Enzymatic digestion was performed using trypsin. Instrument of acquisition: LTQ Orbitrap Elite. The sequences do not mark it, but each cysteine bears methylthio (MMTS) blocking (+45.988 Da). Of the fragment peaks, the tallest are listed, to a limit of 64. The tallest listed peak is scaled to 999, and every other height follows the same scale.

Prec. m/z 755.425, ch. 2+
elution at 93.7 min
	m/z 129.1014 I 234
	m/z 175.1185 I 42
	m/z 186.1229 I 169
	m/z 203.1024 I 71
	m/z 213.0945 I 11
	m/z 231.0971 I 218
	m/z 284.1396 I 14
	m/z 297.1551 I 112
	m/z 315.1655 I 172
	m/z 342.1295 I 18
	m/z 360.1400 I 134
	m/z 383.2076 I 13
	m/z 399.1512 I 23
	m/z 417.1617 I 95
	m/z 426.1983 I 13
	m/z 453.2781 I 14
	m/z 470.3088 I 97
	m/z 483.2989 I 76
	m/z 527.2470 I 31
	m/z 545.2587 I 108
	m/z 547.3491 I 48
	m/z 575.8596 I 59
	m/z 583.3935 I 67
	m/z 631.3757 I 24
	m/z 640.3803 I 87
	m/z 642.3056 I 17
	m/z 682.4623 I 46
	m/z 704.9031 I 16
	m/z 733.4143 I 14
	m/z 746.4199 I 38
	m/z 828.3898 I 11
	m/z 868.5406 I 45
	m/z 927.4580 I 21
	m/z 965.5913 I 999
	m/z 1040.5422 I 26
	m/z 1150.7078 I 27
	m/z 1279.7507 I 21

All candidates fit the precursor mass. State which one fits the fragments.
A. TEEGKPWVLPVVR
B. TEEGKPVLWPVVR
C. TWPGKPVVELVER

Choice A (TEEGKPWVLPVVR). b and y ion matches: 21 for A, 17 for B and 2 for C.

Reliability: confident
Ions assigned:
175.1185 y1
470.3088 y4
583.3935 y5
682.4623 y6
868.5406 y7
965.5913 y8
483.2989 y8(2+)
547.3491 y9(2+)
1150.7078 y10
575.8596 y10(2+)
1279.7507 y11
640.3803 y11(2+)
704.9031 y12(2+)
231.0971 b2
360.1400 b3
417.1617 b4
545.2587 b5
642.3056 b6
828.3898 b7
927.4580 b8
1040.5422 b9
453.2781 y4-17
631.3757 y11-18(2+)
342.1295 b3-18
399.1512 b4-18
527.2470 b5-18
203.1024 a2
746.4199 p-18(2+)
186.1229 GK internal
284.1396 PW internal
297.1551 EGK-18 internal
315.1655 EGK internal
383.2076 PWV internal